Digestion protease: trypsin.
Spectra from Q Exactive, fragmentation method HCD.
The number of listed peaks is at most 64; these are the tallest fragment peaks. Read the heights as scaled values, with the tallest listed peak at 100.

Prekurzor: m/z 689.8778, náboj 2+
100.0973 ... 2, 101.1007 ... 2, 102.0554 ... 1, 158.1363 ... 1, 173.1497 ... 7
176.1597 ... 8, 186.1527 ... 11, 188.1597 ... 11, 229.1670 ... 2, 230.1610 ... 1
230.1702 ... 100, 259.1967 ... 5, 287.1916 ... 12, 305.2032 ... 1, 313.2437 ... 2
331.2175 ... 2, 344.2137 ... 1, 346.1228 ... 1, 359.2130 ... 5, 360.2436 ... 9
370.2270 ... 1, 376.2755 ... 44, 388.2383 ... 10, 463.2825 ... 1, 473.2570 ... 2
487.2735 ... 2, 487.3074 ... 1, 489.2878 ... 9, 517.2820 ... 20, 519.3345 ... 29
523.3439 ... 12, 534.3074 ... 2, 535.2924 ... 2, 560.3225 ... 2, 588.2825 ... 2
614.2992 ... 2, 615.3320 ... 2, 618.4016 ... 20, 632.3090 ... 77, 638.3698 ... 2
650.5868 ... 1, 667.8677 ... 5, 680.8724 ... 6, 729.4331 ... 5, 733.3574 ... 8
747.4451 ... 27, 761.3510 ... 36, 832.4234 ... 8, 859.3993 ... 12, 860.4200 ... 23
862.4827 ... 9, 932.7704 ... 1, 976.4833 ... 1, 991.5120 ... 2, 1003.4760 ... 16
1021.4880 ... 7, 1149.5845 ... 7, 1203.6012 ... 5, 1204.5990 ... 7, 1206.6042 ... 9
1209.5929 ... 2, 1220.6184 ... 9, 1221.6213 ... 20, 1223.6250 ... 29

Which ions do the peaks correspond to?
ion	m/z
y1	376.2755
y2	519.3345
y3	618.4016
y4	747.4451
y6	991.5120
b1	287.1916
b2	388.2383
b3	517.2820
b4	632.3090
b5	761.3510
b6	860.4200
b7	1003.4760
y4-18	729.4331
b2-18	370.2270
b4-18	614.2992
a1	259.1967
a2	360.2436
a3	489.2878
a5	733.3574
a6	832.4234
prec-18^2+	680.8724
internal TED	346.1228
immonium E	102.0554
cleaved tag	230.1702

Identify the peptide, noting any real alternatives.
(+229.16)-GTEDEVE(+14.02)K(+229.16)
P(correct): 90%

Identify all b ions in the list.
b1, b2, b3, b4, b5, b6 and b7.

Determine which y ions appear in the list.
y1, y2, y3, y4 and y6.

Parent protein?
Tropomyosin beta chain (Tpm2, P58774), residues 52 to 59.